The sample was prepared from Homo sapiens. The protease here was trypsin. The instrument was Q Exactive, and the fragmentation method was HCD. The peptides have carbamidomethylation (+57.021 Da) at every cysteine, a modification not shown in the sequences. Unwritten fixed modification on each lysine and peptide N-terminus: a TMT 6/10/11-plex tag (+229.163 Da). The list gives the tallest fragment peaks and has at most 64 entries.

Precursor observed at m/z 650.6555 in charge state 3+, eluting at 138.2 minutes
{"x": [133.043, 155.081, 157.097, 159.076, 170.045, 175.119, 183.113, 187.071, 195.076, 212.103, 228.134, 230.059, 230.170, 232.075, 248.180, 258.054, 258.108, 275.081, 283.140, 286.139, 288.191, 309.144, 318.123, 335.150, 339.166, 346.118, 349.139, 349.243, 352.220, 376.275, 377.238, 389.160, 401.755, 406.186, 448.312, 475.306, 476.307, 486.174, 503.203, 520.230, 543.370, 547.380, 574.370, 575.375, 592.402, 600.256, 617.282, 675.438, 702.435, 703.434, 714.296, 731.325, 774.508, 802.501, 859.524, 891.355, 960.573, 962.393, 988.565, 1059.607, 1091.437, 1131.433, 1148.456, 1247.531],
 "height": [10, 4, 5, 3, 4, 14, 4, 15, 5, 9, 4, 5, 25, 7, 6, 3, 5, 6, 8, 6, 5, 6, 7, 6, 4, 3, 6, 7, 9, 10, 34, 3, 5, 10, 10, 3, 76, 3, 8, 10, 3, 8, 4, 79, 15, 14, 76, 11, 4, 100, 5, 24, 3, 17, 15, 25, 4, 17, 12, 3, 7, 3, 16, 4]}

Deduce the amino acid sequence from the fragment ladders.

Charge 3+ and m/z 650.6555 put the neutral mass of the precursor at 1948.945 Da.

Starting from water plus a proton (19.018), the y series reads from the C-terminus:
y1 175.119: +156.101 = R
y2 335.150: +160.031 = C(+57.02)
y3 406.186: +71.036 = A
y4 520.230: +114.044 = N
y5 617.282: +97.052 = P
y6 731.325: +114.043 = N
y7 891.355: +160.030 = C(+57.02)
y8 962.393: +71.038 = A
y9 1091.437: +129.044 = E
y10 1148.456: +57.019 = G
y11 1247.531: +99.075 = V
Delta (MH+ - last y): 702.42 = an unresolved gap

b series read N-terminus first; origin at a proton (1.007):
b1 377.238: +376.231 = F with the terminal +229.16
b2 476.307: +99.069 = V
b3 575.375: +99.068 = V
b4 703.434: +128.059 = Q
b5 802.501: +99.067 = V
b6 859.524: +57.023 = G
b7 988.565: +129.041 = E
b8 1059.607: +71.042 = A

FVVQVGEACNPNACR is the matched peptide, and its calculated mass is 1948.945 Da.

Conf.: near certain, 99%
Marked peaks: 133.043: C(cam) immonium, 157.097: internal-VG, 159.076: internal-GE-CO, 175.119: y1, 187.071: internal-GE, 212.103: internal-NP, 228.134: internal-VQ, 230.170: cleaved tag, 232.075: internal-AC, 258.108: internal-GEA, 275.081: internal-CN, 283.140: internal-PNA, 286.139: internal-VGE, 309.144: y5(2+), 318.123: y2-NH3, 335.150: y2, 346.118: internal-ACN, 349.243: a1, 377.238: b1, 389.160: y3-NH3, 406.186: y3, 448.312: a2, 476.307: b2, 486.174: internal-CNPN, 503.203: y4-NH3, 520.230: y4, 547.380: a3, 575.375: b3, 600.256: y5-NH3, 617.282: y5, 675.438: a4, 703.434: b4, 714.296: y6-NH3, 731.325: y6, 774.508: a5, 802.501: b5, 859.524: b6, 891.355: y7, 960.573: a7, 962.393: y8, 988.565: b7, 1059.607: b8, 1091.437: y9, 1131.433: y10-NH3, 1148.456: y10, 1247.531: y11